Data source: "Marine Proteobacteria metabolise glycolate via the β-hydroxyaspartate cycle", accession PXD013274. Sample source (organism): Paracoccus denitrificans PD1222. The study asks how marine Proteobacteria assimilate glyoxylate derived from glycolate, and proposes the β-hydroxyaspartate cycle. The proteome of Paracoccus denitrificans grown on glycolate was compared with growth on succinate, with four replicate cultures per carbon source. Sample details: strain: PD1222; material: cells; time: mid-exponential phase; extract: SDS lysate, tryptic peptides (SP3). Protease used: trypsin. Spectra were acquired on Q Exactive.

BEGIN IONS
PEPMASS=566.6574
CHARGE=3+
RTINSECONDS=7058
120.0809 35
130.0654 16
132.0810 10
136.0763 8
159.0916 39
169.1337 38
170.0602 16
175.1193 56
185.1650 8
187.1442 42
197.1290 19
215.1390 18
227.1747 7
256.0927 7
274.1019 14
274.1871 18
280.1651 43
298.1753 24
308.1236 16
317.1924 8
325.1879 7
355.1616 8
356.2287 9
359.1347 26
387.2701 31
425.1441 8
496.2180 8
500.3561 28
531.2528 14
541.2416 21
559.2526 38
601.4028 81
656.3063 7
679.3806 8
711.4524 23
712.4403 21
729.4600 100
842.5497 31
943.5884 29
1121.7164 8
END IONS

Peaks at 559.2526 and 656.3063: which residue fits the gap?
The distance between the peaks is 97.0537, which fits the residue mass of proline (P), 97.0528.

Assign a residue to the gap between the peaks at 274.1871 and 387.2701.
A difference of 113.0830 is observed; it matches leucine or isoleucine (L/I), residue mass 113.0841.

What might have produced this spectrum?
WGDTVPVTLQTLLVR
Reliability: near certain

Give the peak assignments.
y6 729.4600
y5 601.4028
y1 175.1193
int(TVP-H2O) 280.1651
int(TL-CO) 187.1442
immonium W 159.0916
int(VP-CO) 169.1337
b5 559.2526
y3 387.2701
y7 842.5497
y8 943.5884
y4 500.3561
b3 359.1347
int(TVP) 298.1753
y6-H2O 711.4524
y6-NH3 712.4403
b5-H2O 541.2416
int(VP) 197.1290
int(TL) 215.1390
y2 274.1871
a5 531.2528
int(GDT) 274.1019
y6-H2O^2 356.2287
y10-H2O 1121.7164
int(GDT-H2O) 256.0927
b6 656.3063
int(LL) 227.1747

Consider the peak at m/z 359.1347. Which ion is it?
m/z 359.1347 = b3; the first 3 residues (WGD), charge 1+.

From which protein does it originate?
ABC-type transport auxiliary lipoprotein component domain-containing protein (Pden_2314, A1B4G1), residues 85 to 99.

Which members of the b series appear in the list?
b3, b5 and b6.